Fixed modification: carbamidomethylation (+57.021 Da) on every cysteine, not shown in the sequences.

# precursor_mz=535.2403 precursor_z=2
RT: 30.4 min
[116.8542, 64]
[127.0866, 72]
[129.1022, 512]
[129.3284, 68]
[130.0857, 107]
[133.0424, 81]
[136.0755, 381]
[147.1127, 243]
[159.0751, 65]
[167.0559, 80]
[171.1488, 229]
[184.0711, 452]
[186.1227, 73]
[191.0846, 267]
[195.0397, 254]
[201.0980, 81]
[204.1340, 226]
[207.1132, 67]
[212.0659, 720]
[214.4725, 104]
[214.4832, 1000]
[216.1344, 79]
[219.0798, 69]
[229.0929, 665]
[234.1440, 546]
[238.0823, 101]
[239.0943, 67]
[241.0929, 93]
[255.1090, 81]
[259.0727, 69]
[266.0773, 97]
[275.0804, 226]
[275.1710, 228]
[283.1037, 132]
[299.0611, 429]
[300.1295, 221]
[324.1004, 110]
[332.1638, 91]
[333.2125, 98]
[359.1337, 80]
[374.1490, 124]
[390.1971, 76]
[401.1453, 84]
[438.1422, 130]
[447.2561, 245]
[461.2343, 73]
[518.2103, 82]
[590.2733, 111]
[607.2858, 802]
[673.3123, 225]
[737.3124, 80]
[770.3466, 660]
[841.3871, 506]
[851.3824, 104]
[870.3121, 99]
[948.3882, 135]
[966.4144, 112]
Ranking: {"NNAYCNVSK": 0.99}
Monoisotopic mass: 1068.4658 Da | Explained intensity: 54% | Measured neutral mass: 1068.466 Da | Order not fixed by the main ion series: none
Ions assigned:
[116.8542, 64] (unknown)
[127.0866, 72] (unknown)
[129.1022, 512] (y1-18)
[129.3284, 68] (unknown)
[130.0857, 107] (y1-17)
[133.0424, 81] (imm. C(cam))
[136.0755, 381] (imm. Y)
[147.1127, 243] (y1)
[159.0751, 65] (unknown)
[167.0559, 80] (unknown)
[171.1488, 229] (unknown)
[184.0711, 452] (unknown)
[186.1227, 73] (unknown)
[191.0846, 267] (unknown)
[195.0397, 254] (unknown)
[201.0980, 81] (a2)
[204.1340, 226] (unknown)
[207.1132, 67] (unknown)
[212.0659, 720] (b2-17)
[214.4725, 104] (unknown)
[214.4832, 1000] (unknown)
[216.1344, 79] (y2-18)
[219.0798, 69] (unknown)
[229.0929, 665] (b2)
[234.1440, 546] (y2)
[238.0823, 101] (unknown)
[239.0943, 67] (unknown)
[241.0929, 93] (unknown)
[255.1090, 81] (unknown)
[259.0727, 69] (unknown)
[266.0773, 97] (unknown)
[275.0804, 226] (int CN)
[275.1710, 228] (unknown)
[283.1037, 132] (b3-17)
[299.0611, 429] (unknown)
[300.1295, 221] (b3)
[324.1004, 110] (int YC)
[332.1638, 91] (unknown)
[333.2125, 98] (y3)
[359.1337, 80] (unknown)
[374.1490, 124] (int CNV)
[390.1971, 76] (unknown)
[401.1453, 84] (unknown)
[438.1422, 130] (int YCN)
[447.2561, 245] (y4)
[461.2343, 73] (unknown)
[518.2103, 82] (unknown)
[590.2733, 111] (unknown)
[607.2858, 802] (y5)
[673.3123, 225] (unknown)
[737.3124, 80] (unknown)
[770.3466, 660] (y6)
[841.3871, 506] (y7)
[851.3824, 104] (unknown)
[870.3121, 99] (unknown)
[948.3882, 135] (unknown)
[966.4144, 112] (unknown)

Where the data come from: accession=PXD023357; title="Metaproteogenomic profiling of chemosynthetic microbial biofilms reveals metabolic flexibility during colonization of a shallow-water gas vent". The sample: organism: microbial mat metagenome (Epsilon- and Gammaproteobacteria); material: filamentous microbial biofilm; setting: shallow-water marine gas vent, about 3 m depth; extract: total protein, Laemmli buffer and urea, in-gel trypsin digest; method: label-free nanoLC-MS/MS, C18, Q Exactive HF, data-dependent acquisition. Protease used: trypsin.